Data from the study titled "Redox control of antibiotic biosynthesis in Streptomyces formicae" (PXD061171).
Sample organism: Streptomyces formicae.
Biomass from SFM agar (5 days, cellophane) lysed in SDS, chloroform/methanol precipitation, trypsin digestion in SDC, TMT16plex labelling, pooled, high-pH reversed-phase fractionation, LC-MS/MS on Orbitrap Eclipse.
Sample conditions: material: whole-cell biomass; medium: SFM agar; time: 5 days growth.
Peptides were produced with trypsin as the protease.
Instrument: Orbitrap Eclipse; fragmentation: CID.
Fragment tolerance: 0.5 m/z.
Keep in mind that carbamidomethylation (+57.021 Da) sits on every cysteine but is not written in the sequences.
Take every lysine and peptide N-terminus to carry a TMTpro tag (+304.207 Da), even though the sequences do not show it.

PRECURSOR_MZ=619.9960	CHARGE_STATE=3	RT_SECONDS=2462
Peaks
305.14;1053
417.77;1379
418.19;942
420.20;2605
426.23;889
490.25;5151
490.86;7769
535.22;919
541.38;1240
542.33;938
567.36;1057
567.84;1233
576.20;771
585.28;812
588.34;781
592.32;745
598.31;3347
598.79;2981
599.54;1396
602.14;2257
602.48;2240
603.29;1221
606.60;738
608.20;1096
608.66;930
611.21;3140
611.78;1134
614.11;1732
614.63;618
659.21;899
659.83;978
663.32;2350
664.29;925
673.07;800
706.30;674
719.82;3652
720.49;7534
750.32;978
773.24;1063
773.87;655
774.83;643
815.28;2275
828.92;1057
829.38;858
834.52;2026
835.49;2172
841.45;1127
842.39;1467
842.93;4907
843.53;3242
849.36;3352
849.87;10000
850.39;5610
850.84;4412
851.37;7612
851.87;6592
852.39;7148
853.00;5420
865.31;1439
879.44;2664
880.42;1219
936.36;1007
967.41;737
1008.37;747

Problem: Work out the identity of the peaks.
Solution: 420.20 -> b1; 426.23 -> y8 2+ or y4-H2O; 490.25 -> y10 2+; 541.38 -> y5; 598.31 -> y12 2+; 614.11 -> prec-H2O 3+; 663.32 -> b4; 664.29 -> b4 isotope; 719.82 -> y15 2+; 750.32 -> b5; 842.93 -> b15 2+; 879.44 -> b6; 880.42 -> b6 isotope; 936.36 -> b7

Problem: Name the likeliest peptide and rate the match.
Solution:
1. DGGESEGAPGRPVGIR, 99%

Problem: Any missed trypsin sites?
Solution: None present.

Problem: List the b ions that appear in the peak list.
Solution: b1, b4, b5, b6, b7 and b15.

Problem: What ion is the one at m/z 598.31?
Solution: m/z 598.31 is due to y12 2+, that is, the last 12 residues (SEGAPGRPVGIR), charge 2+.